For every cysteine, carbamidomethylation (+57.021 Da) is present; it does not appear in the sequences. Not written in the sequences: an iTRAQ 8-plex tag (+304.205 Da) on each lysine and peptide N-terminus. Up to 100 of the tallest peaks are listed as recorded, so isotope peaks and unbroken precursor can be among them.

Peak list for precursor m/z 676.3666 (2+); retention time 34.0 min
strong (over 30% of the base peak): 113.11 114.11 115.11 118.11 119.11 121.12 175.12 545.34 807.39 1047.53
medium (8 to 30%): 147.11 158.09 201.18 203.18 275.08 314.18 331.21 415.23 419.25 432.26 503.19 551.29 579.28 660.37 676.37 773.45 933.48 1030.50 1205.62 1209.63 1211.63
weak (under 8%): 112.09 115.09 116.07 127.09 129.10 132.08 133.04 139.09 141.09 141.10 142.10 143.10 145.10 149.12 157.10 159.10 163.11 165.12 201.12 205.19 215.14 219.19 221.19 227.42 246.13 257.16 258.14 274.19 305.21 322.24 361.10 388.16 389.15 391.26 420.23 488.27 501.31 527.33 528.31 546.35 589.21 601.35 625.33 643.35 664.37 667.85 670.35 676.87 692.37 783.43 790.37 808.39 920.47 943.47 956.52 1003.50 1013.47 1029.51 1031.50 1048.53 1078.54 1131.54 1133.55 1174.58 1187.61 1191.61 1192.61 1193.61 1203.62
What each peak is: immonium R-NH3 112.09, reporter 113.11, reporter 114.11, reporter 115.11, reporter 118.11, reporter 119.11, reporter 121.12, int GV-CO 129.10, immonium C(cam) 133.04, int GV 157.10, y1-NH3 158.09, y1 175.12, int IT 215.14, y2-NH3 257.16, int TGV 258.14, y2 274.19, cleaved tag 305.21, y3-NH3 314.18, y3 331.21, int CID 389.15, a1 391.26, y4-NH3 415.23, b1 419.25, y4 432.26, y5-H2O 527.33, y5-NH3 528.31, y5 545.34, y5 isotope 546.35, a2 551.29, b2 579.28, y6-NH3 643.35, y6 660.37, a3 664.37, parent-NH3 2+ 667.85, parent 2+ 676.37, parent 2+ isotope 676.87, b3 692.37, y7 773.45, b4-NH3 790.37, b4 807.39, b5 920.47, y8 933.48, b6-H2O 1003.50, b7 1078.54
Peptide matches:
1. NCIDITGVR, probability 0.99
Molecular formula: C49[13C]7H98N17[15N]O18S; Calculated mass: 1350.7232 Da; Precursor mass error: -3.4 ppm; Share of listed intensity explained: 71%; Precursor neutral mass: 1350.719 Da

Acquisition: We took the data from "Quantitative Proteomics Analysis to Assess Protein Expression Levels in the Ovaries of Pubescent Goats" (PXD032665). In terms of species, the sample is from Capra hircus. The sample: strain: Anhui white goat; material: ovary; itraq mix: prepubertal and pubertal ovaries. Proteolysis was carried out with trypsin. Spectra were acquired on Q Exactive HF.